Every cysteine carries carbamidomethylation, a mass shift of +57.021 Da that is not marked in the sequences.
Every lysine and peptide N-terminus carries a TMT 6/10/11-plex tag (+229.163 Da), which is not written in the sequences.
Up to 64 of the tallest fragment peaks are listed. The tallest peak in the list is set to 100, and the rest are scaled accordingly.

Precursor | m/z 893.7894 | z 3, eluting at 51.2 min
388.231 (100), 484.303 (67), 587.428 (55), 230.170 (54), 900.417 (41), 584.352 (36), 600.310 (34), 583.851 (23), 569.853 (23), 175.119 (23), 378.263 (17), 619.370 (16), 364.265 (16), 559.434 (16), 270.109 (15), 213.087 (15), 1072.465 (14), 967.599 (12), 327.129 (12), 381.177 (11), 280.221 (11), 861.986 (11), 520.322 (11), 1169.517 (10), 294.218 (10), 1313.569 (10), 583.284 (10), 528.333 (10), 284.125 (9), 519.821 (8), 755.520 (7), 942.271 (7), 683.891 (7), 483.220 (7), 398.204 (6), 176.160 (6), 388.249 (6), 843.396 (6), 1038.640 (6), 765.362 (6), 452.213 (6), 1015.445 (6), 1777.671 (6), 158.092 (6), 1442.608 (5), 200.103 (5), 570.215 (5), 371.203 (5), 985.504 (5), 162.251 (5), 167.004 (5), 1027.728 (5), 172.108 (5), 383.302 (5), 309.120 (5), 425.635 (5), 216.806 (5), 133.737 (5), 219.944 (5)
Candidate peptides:
1) KPAPDAQAESGPGDGGGEPDGGVR [99%]
Modifications: only the fixed ones | Theoretical neutral mass: 2678.3302 Da | Error: +6.0 ppm | Bond coverage: 15 of 23 | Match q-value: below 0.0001 | Protein match: La-related protein 1 (Larp1, Q6ZQ58) | Location: 27-50 | Measured neutral mass: 2678.346 Da
Fragment matches: 158.092 -> y1-17, 172.108 -> internal AQ-28, 175.119 -> y1, 200.103 -> internal AQ, 213.087 -> internal PD, 230.170 -> cleaved tag, 270.109 -> internal PGD, 284.125 -> internal APD, 294.218 -> b1^2, 327.129 -> internal GPGD, 371.203 -> y4-17, 378.263 -> b3^2, 381.177 -> internal PAPD, 388.231 -> y4, 452.213 -> internal PAPDA, 483.220 -> internal PDAQA, 484.303 -> b5^2, 519.821 -> b6^2, 520.322 -> b6^2+i, 559.434 -> a1, 583.284 -> y6-17, 583.851 -> b7^2, 587.428 -> b1, 600.310 -> y6, 619.370 -> b8^2, 683.891 -> b9^2, 755.520 -> b3, 843.396 -> y9, 900.417 -> y10, 967.599 -> b5, 1015.445 -> y11, 1038.640 -> b6, 1072.465 -> y12, 1169.517 -> y13, 1313.569 -> y15, 1442.608 -> y16

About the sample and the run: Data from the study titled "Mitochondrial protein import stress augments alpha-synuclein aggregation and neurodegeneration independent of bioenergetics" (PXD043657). Source organism: Mus musculus. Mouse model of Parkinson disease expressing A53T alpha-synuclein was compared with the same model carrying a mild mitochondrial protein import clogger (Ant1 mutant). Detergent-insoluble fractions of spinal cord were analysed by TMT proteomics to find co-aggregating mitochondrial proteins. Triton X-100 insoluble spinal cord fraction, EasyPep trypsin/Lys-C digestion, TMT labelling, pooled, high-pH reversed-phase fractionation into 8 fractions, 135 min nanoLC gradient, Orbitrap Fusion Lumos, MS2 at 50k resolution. Sample details: material: spinal cord, Triton X-100 insoluble fraction; extract: 0.5% Triton X-100 insoluble fraction. Enzymatic digestion was performed using trypsin. Acquisition was done on Orbitrap Fusion Lumos.